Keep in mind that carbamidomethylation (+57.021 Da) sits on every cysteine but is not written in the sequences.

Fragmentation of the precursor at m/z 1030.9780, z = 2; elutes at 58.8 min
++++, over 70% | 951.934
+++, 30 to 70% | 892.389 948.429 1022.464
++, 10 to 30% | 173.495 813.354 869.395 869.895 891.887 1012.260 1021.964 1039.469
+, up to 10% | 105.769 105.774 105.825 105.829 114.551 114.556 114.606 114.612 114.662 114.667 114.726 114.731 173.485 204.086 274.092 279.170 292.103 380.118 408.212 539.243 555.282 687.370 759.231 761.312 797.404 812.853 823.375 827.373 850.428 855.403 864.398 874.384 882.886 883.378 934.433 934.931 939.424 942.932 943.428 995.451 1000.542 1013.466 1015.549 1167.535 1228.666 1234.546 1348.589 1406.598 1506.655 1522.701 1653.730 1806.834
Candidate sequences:
- ASPPGEFHAQPDNGTFELF (0.99)
Monoisotopic mass: 2059.9276 Da
Precursor mass error: +6.7 ppm
Intensity explained: 61%
Cleavages seen: 12 of 18
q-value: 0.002
Neutral mass: 2059.941 Da
Specificity: one end was not made by the enzyme
Residues the ladder does not order: P3-E6, F7-H8, P11-D12, G14-T15
Peaks accounted for: 279.170 is y2; 408.212 is y3; 555.282 is y4; 1039.469 is y9; 1167.535 is y10; 1522.701 is y13; 951.934 is y17^2; 995.451 is y18^2; 539.243 is b6; 823.375 is b8; 1022.464 is b10; 1234.546 is b12; 1348.589 is b13; 1506.655 is b15; 1653.730 is b16; 827.373 is b16^2; 891.887 is b17^2; 948.429 is b18^2; 942.932 is y17-18^2; 943.428 is y17-17^2; 882.886 is b17-18^2; 883.378 is b17-17^2; 939.424 is b18-18^2; 1021.964 is p-18^2; 892.389 is b17^2 13C

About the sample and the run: Digestion was done with trypsin. Mass spectrometer Orbitrap Fusion, fragmentation HCD.